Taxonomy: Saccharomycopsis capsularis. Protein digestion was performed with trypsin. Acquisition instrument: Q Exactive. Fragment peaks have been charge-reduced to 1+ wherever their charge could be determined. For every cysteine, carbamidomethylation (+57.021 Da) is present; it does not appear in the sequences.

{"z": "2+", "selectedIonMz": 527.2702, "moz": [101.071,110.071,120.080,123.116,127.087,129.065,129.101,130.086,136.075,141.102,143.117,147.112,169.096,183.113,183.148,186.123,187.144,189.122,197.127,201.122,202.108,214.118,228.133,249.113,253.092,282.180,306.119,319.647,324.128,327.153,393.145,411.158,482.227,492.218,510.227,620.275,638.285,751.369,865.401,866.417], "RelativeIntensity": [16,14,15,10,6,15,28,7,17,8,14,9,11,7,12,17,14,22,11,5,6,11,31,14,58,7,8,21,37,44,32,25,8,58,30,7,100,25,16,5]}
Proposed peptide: DHASVQINVA (very strong, 99%)
Mods: none
Monoisotopic mass: 1052.5251 Da
Error: +0.7 ppm
Explained intensity: 66%
Protein match: 40S ribosomal protein S21 (DASC09_016710, A0AAV5QI46)
Position in protein: 28-37
Precursor neutral mass: 1052.526 Da
Termini: one end was not made by the enzyme
Residues the ladder does not order: D1-H2, V9-A10
Peak identities:
638.285,b6
253.092,b2
492.218,b5-H2O
324.128,b3
393.145,b4-H2O
228.133,int VQ
510.227,b5
411.158,b4
751.369,b7
189.122,y2
319.647,b6^2
186.123,int NV-CO
101.071,immonium Q
865.401,b8
110.071,immonium H
214.118,int NV
306.119,b3-H2O
620.275,b6-H2O